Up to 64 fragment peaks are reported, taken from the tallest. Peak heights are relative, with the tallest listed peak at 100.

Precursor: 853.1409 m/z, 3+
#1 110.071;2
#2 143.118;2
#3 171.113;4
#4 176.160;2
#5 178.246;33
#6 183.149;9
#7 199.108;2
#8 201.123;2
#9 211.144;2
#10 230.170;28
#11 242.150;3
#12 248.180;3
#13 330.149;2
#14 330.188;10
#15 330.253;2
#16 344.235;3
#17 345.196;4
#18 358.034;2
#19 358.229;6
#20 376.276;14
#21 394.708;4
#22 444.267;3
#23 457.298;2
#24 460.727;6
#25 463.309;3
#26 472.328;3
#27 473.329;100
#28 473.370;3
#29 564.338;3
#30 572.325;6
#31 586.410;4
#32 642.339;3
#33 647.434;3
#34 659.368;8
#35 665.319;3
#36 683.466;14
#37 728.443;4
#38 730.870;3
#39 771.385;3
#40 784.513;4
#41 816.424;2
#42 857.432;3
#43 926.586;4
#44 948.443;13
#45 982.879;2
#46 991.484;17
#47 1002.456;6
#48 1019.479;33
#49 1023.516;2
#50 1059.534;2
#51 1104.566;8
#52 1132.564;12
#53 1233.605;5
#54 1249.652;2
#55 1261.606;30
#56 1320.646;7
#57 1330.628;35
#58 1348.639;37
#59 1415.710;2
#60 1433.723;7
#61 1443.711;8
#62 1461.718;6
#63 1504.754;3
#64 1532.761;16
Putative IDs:
#1 (tmt)-RGTDEC(cam)AIESIAVAATPIPK(tmt) - 99%
Formula: C105[13C]8H191N27[15N]2O35S | Theoretical neutral mass: 2556.3987 Da | Precursor error: +0.8 ppm | Intensity explained: 80% | Backbone bonds with an ion: 15 of 19 | Protein match: Dipeptidyl peptidase 1 (CTSC, P53634) | Precursor neutral mass: 2556.401 Da
Explained peaks:
int AV-CO: 143.118
int AV: 171.113
int PI-CO: 183.149
int TP: 199.108
int SI: 201.123
int PI: 211.144
tag ion: 230.170
int AVA: 242.150
b4++: 330.188
y1: 376.276
b5++: 394.708
y2: 473.329
y3: 586.410
b4-NH3: 642.339
b4: 659.368
y4: 683.466
b5-NH3: 771.385
y5: 784.513
b13++: 816.424
y7: 926.586
b6: 948.443
a7: 991.484
b7-NH3: 1002.456
b7: 1019.479
a8: 1104.566
b8: 1132.564
a9: 1233.605
b9: 1261.606
a10: 1320.646
b10-H2O: 1330.628
b10: 1348.639
a11: 1433.723
b11-H2O: 1443.711
b11: 1461.718
b12: 1532.761

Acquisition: Origin (species): Homo sapiens. The study measures time-resolved protein secretion of the hepatocyte cell lines HepG2 and HepaRG after acute-phase stimulation with IL1b or IL6, using short serum-free collection windows over several days. It also tests ADAM and matrix metalloprotease inhibitors, such as TAPI-0, for their effect on cell surface shedding. Samples were multiplexed with TMT labels. Experimental condition: material: secretome (cell culture supernatant). Enzyme: trypsin. MS/MS acquired on Q Exactive.